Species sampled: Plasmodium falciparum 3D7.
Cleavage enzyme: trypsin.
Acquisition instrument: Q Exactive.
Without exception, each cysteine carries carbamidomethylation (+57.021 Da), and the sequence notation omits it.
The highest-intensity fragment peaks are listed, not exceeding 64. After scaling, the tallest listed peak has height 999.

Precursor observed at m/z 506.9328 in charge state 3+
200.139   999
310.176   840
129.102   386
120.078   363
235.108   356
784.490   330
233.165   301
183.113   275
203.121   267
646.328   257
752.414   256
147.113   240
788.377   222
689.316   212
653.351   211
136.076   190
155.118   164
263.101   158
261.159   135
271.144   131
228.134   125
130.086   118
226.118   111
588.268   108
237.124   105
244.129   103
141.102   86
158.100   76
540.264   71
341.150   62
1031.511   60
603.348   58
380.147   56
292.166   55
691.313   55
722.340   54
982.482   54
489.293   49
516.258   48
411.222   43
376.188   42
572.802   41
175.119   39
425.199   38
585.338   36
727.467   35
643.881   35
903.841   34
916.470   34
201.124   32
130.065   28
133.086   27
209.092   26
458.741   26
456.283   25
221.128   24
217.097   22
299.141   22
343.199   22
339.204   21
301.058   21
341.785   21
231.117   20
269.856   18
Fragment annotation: 120.078 Imm-F | 129.102 y1-H2O | 130.086 y1-NH3 | 136.076 Imm-Y | 147.113 y1 | 183.113 int. VT-H2O | 200.139 a2 | 201.124 int. VT | 228.134 b2 | 233.165 int. IF-CO | 244.129 int. DK | 261.159 int. IF | 292.166 y2-H2O | 310.176 y2 | 343.199 int. DKV | 376.188 int. FLD | 380.147 int. TYD | 425.199 y3 | 456.283 int. LDKV | 458.741 y7²⁺ | 516.258 y8²⁺ | 572.802 y9²⁺ | 588.268 y4 | 646.328 y10²⁺ | 689.316 y5 | 788.377 y6 | 916.470 y7 | 1031.511 y8
Proposed sequence: NIFLDKVTYDYK
Confidence: 0.99
Chemical formula: C72H107N15O21; Cleavages seen: 10 of 11; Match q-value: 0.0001; Source protein: VFT protein (PF3D7_0606800, C6KSR6); Location: 238-249; Measured neutral mass: 1517.777 Da; Order taken from the database: N1-I2